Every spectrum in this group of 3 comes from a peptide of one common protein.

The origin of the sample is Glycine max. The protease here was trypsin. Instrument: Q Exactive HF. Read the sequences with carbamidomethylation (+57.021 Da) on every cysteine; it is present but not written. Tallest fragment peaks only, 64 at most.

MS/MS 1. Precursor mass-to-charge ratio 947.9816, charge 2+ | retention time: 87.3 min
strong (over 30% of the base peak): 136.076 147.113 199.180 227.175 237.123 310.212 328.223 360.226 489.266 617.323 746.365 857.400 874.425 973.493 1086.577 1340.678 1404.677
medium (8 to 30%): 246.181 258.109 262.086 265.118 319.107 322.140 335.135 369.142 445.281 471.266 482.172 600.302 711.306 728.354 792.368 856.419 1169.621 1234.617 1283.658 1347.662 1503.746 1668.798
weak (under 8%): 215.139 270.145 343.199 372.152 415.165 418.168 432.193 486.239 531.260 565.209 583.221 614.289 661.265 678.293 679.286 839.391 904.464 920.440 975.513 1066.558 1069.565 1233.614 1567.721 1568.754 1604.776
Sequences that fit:
* LLTYGNM[+15.9949]LVQEQENVK: high
Peak assignments: Y immonium = 136.076, y1 = 147.113, a2 = 199.180, int(LT) = 215.139, b2 = 227.175, int(TY-CO) = 237.123, y2 = 246.181, int(QE) = 258.109, int(NM[+15.9949]) = 262.086, int(TY) = 265.118, b3-H2O = 310.212, int(GNM[+15.9949]) = 319.107, int(TYG) = 322.140, b3 = 328.223, int(YGN) = 335.135, y3-NH3 = 343.199, y3 = 360.226, int(QEN) = 372.152, int(GNM[+15.9949]L) = 432.193, int(YGNM[+15.9949]) = 482.172, y4 = 489.266, y5-NH3 = 600.302, y5 = 617.323, y6-H2O = 728.354, y6 = 746.365, y7-H2O = 856.419, y7-NH3 = 857.400, y7 = 874.425, b8-H2O = 904.464, y8 = 973.493, y9 = 1086.577, y10-CH4SO = 1169.621, y10 = 1233.614, y11-CH4SO = 1283.658, y12-CH4SO = 1340.678, y11 = 1347.662, y12 = 1404.677, y13-CH4SO = 1503.746, y14 = 1668.798

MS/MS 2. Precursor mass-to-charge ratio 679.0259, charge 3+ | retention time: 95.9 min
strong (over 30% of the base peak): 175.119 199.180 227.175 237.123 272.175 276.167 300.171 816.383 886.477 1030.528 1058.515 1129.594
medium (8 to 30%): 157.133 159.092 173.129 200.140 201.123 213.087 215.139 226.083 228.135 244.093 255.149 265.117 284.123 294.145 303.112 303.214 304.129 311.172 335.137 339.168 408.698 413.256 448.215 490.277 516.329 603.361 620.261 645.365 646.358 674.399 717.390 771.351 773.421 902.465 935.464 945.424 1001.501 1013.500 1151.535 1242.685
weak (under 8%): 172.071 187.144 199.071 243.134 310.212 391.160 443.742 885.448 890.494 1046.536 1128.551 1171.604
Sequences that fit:
* LLTYGNMLVQEQENVKR: high
Peak assignments: y1 = 175.119, a2 = 199.180, b2 = 227.175, int(GNM) = 303.112, y2 = 303.214, b3-H2O = 310.212, int(YGN) = 335.137, y4 = 516.329, y5 = 645.365, y6 = 773.421, y7-NH3 = 885.448, y7 = 902.465, y8-NH3 = 1013.500, y8 = 1030.528, y9 = 1129.594, y10 = 1242.685
Probably mixed in: WLLEPVGDGDTR (2+, m/z 679.34): y2 = 276.167, b2 = 300.171, b3 = 413.256, y4 = 448.215, y6 = 620.261, y8 = 816.383, y9 = 945.424, y10 = 1058.515

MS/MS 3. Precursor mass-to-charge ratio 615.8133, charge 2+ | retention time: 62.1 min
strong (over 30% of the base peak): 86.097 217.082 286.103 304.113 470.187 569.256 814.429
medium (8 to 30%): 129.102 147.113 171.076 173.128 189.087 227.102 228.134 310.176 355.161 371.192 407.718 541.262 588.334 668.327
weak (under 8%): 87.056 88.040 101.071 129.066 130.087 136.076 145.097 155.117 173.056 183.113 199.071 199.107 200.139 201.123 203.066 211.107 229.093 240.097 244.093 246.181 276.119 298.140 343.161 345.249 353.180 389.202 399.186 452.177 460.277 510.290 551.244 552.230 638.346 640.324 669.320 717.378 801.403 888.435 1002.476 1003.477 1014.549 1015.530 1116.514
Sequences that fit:
* TDSIPEQDVVK: high
Peak assignments: L/I immonium = 86.097, D immonium = 88.040, Q immonium = 101.071, y1-H2O = 129.102, y1-NH3 = 130.087, y1 = 147.113, int(SI-CO) = 173.128, int(SI-H2O) = 183.113, a2 = 189.087, b2-H2O = 199.071, int(PE-CO) = 199.107, int(SI) = 201.123, int(DS) = 203.066, b2 = 217.082, int(PE) = 227.102, int(QD) = 244.093, y2 = 246.181, a3 = 276.119, b3-H2O = 286.103, b3 = 304.113, int(QDV) = 343.161, y3 = 345.249, int(PEQ) = 355.161, b4-H2O = 399.186, y7²⁺ = 407.718, y4 = 460.277, int(PEQD) = 470.187, int(PEQDV) = 569.256, y5 = 588.334, int(PEQDVV) = 668.327, y6 = 717.378, y7 = 814.429, y9 = 1014.549

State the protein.
Ribulose bisphosphate carboxylase/oxygenase activase, chloroplastic (RCA11, D4N5G3).

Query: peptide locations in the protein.
TDSIPEQDVVK (327-337), LLTYGNMLVQEQENVK (398-413), LLTYGNMLVQEQENVKR (398-414).

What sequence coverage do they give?
6% of the sequence (28 out of 443 residues).